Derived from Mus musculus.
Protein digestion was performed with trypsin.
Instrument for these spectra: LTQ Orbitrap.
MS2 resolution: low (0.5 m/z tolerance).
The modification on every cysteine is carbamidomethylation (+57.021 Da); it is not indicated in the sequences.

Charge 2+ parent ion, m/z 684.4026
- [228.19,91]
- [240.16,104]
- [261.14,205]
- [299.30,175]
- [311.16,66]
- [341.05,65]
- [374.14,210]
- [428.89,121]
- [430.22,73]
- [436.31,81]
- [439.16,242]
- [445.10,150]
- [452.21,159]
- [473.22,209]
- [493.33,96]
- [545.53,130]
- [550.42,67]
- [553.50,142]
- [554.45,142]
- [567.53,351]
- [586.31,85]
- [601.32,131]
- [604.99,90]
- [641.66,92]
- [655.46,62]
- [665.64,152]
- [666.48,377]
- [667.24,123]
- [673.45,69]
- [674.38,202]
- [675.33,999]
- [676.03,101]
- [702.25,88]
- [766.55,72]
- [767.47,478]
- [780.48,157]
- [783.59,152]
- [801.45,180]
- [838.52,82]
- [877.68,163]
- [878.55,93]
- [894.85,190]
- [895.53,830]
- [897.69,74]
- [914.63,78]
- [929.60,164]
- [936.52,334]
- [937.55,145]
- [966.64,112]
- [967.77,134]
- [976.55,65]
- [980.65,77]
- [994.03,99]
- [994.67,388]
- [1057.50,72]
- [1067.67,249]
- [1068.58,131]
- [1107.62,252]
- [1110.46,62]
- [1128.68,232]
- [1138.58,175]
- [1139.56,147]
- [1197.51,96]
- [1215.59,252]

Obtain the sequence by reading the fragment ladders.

For the precursor at m/z 684.4026 in charge state 2+, the neutral mass is 1366.791 Da.

y series (read from the C-terminus; start 19.018, water plus a proton):
y(n) 240.16: +221.14 = an unread stretch
y(n) 311.16: +71.00 = A
y(n) 439.16: +128.00 = K/Q
y(n) 567.53: +128.37 = K/Q
y(n) 666.48: +98.95 = V
y(n) 767.47: +100.99 = T
y(n) 895.53: +128.06 = K/Q
y(n) 994.67: +99.14 = V
y(n) 1107.62: +112.95 = L/I
Taking the last y ion from MH+ leaves 260.18 = perhaps E + M, or F + L/I, or L/I + M(+15.99), or P + Y (order unknown)

Beginning at a proton (1.007), read the b ions from the N-terminus:
b2 261.14: +260.13 = perhaps E + M, or F + L/I, or L/I + M(+15.99), or P + Y (order unknown)
b3 374.14: +113.00 = L/I
b4 473.22: +99.08 = V
b5 601.32: +128.10 = K/Q
b6 702.25: +100.93 = T
b7 801.45: +99.20 = V
b8 929.60: +128.15 = K/Q
b9 1057.50: +127.90 = K/Q
b10 1128.68: +71.18 = A
b11 1215.59: +86.91 = S
The last b ion falls 134.20 short of MH+ minus water, which corresponds to an unread stretch

These singly charged ions give only part of the sequence: (260.13 Da)LV(K/Q)TV(K/Q)(K/Q)AS(134.20 Da). L is written for L/I.

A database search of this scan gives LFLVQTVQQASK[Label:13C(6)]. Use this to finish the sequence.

LF weighs 260.152, for the gap of 260.13.
K[Label:13C(6)] weighs 134.115, for the gap of 134.20.
Total: 1366.792 Da calculated, 1366.791 Da from the precursor.

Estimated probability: 99%
Peak assignments: 240.16 is y2; 261.14 is b2; 311.16 is y3; 374.14 is b3; 439.16 is y4; 473.22 is b4; 550.42 is y5-NH3; 567.53 is y5; 601.32 is b5; 666.48 is y6; 675.33 is prec-H2O^2; 702.25 is b6; 767.47 is y7; 783.59 is b7-H2O; 801.45 is b7; 895.53 is y8; 929.60 is b8; 976.55 is y9-H2O; 994.67 is y9; 1057.50 is b9; 1107.62 is y10; 1110.46 is b10-H2O; 1128.68 is b10; 1215.59 is b11